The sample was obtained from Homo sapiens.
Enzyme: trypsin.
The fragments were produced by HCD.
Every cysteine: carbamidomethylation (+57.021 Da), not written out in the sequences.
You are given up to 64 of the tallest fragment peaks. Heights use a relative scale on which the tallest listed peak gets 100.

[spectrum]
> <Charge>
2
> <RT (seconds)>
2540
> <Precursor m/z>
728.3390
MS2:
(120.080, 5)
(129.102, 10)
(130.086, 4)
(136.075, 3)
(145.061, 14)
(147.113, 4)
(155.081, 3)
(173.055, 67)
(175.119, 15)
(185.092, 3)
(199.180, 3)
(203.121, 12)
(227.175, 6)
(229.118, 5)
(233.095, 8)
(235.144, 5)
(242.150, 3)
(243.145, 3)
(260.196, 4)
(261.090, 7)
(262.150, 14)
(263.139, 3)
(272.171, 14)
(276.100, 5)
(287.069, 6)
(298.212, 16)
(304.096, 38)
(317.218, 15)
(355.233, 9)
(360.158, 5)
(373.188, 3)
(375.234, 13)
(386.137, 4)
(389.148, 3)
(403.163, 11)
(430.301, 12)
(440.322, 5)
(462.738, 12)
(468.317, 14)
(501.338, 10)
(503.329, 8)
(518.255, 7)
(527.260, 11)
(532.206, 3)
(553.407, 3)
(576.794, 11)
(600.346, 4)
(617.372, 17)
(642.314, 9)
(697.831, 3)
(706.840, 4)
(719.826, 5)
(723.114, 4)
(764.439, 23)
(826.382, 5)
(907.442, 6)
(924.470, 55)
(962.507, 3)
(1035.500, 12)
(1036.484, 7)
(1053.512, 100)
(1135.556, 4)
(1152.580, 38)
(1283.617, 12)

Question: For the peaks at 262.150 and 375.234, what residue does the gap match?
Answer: Gap of 113.084 observed, consistent with residue mass 113.084 for leucine or isoleucine (L/I).

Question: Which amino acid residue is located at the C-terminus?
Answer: Arginine [R].

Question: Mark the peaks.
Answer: 120.080 (immonium F) | 145.061 (a1+) | 173.055 (b1+) | 175.119 (y1+) | 229.118 (internal VE) | 243.145 (internal NK) | 262.150 (y2+) | 276.100 (a2+) | 304.096 (b2+) | 360.158 (internal MVE) | 375.234 (y3+) | 389.148 (internal VEC) | 403.163 (b3+) | 462.738 (y7++) | 503.329 (y4+) | 518.255 (y8-H2O++) | 527.260 (y8++) | 532.206 (b4+) | 576.794 (y9++) | 600.346 (y5-NH3+) | 617.372 (y5+) | 642.314 (y10++) | 719.826 (p-NH3++) | 764.439 (y6+) | 907.442 (y7-NH3+) | 924.470 (y7+) | 1035.500 (y8-H2O+) | 1036.484 (y8-NH3+) | 1053.512 (y8+) | 1135.556 (y9-NH3+) | 1152.580 (y9+) | 1283.617 (y10+)

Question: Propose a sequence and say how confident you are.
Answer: (carb)-EMVECFNKISR (99%)

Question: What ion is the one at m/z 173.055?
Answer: m/z 173.055 = b1+; the first residue (E), charge 1+.

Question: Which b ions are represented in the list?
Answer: b1, b2, b3 and b4.

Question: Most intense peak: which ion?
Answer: The ion at m/z 1053.512 is y8+, corresponding to the last 8 residues (ECFNKISR), charge 1+.